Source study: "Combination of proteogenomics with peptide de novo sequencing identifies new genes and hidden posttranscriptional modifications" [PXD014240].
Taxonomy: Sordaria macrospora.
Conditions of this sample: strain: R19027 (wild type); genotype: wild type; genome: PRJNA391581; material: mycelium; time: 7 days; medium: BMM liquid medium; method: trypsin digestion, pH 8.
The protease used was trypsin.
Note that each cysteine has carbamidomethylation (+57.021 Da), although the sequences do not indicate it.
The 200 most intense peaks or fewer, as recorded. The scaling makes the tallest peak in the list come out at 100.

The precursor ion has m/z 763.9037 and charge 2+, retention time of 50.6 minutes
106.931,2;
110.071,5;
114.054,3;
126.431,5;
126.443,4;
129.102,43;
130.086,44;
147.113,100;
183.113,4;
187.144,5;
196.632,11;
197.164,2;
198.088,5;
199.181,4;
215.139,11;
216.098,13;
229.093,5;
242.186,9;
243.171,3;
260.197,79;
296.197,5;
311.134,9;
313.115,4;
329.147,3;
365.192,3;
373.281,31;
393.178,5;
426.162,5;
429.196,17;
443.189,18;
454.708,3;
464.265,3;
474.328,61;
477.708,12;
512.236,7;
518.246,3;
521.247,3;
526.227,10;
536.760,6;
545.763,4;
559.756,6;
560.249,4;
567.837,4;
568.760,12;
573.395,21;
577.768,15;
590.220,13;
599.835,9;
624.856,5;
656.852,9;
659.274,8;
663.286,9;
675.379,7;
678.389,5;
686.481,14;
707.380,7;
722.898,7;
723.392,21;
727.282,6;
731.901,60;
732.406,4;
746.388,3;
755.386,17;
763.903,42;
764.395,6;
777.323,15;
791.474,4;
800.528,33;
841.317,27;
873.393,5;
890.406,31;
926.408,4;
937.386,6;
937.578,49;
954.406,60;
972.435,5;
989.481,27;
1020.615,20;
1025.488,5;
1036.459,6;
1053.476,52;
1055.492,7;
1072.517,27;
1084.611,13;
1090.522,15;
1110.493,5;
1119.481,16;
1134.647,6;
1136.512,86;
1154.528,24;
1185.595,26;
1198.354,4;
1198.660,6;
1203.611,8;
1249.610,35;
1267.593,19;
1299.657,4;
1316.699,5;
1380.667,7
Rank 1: (ac)-ATNNM(ox)HNLVTLIK (prob. 99%)
Modifications: acetylation on the N-terminus and oxidation on M5
Chemical formula: C65H111N19O21S
Mass error: +0.4 ppm
Bond coverage: 12 of 12
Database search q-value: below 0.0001
Observed mass: 1525.793 Da
Peaks accounted for: {"110.071": "H immonium", "114.054": "b1", "129.102": "y1-H2O", "130.086": "y1-NH3", "147.113": "y1", "187.144": "internal-TL-CO", "198.088": "internal-TN-H2O", "215.139": "internal-TL", "216.098": "internal-TN", "229.093": "internal-NN", "242.186": "y2-H2O", "243.171": "y2-NH3", "260.197": "y2", "311.134": "b3-H2O", "329.147": "b3", "365.192": "internal-HNL", "373.281": "y3", "426.162": "b4-NH3", "443.189": "b4", "474.328": "y4", "477.708": "b8++", "518.246": "b9-H2O++", "526.227": "b5-CH4SO", "567.837": "y10-CH4SO++", "568.760": "b10-H2O++", "573.395": "y5", "577.768": "b10++", "590.220": "b5", "599.835": "y10++", "624.856": "y11-CH4SO++", "656.852": "y11++", "663.286": "b6-CH4SO", "675.379": "y12-CH4SO++", "686.481": "y6", "707.380": "y12++", "727.282": "b6", "731.901": "p-CH4SO++", "732.406": "p-CH4SO++ 13C", "755.386": "p-NH3++", "763.903": "p++", "777.323": "b7-CH4SO", "800.528": "y7", "841.317": "b7", "890.406": "b8-CH4SO", "926.408": "a8", "937.386": "b8-NH3", "937.578": "y8", "954.406": "b8", "989.481": "b9-CH4SO", "1020.615": "y9-CH4SO", "1025.488": "a9", "1036.459": "b9-NH3", "1053.476": "b9", "1084.611": "y9", "1090.522": "b10-CH4SO", "1136.512": "b10-H2O", "1154.528": "b10", "1198.660": "y10", "1203.611": "b11-CH4SO", "1249.610": "b11-H2O", "1267.593": "b11", "1316.699": "b12-CH4SO", "1380.667": "b12"}